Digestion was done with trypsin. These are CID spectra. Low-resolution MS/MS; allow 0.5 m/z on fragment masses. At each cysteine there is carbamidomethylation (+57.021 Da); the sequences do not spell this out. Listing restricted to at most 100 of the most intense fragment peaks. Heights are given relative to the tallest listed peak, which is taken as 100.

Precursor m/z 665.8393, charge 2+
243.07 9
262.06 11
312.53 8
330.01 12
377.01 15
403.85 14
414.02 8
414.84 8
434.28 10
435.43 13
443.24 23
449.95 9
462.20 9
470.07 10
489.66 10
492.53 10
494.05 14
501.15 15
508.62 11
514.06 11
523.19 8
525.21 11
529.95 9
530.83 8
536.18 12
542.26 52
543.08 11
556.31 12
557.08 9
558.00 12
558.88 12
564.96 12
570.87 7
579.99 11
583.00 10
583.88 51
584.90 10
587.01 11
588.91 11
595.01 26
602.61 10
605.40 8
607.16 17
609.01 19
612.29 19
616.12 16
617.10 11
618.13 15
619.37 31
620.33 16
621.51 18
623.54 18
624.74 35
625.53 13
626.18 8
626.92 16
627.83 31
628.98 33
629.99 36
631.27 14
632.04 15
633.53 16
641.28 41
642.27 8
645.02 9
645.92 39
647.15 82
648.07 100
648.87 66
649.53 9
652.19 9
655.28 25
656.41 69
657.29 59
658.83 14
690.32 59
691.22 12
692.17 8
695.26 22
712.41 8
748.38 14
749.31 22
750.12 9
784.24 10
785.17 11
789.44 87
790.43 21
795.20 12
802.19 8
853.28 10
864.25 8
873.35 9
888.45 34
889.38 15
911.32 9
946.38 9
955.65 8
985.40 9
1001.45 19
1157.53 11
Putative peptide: NSQLVVANAGDSR
Conf.: 99%
Competing matches: none
Monoisotopic mass: 1329.6637 Da
Bonds covered: 8 of 12
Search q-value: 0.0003
Precursor neutral mass: 1329.664 Da
Order taken from the database: S2-Q3, N8-A9, G10-D11, S12-R13
Assigned peaks:
- 262.06: y2
- 330.01: b3
- 434.28: y4
- 443.24: b4
- 525.21: b5-17
- 542.26: b5
- 543.08: b5 13C
- 609.01: y12^2+
- 619.37: y6
- 620.33: y6 13C
- 641.28: b6
- 642.27: b6 13C
- 690.32: y7
- 691.22: y7 13C
- 712.41: b7
- 789.44: y8
- 790.43: y8 13C
- 888.45: y9
- 889.38: y9 13C
- 1001.45: y10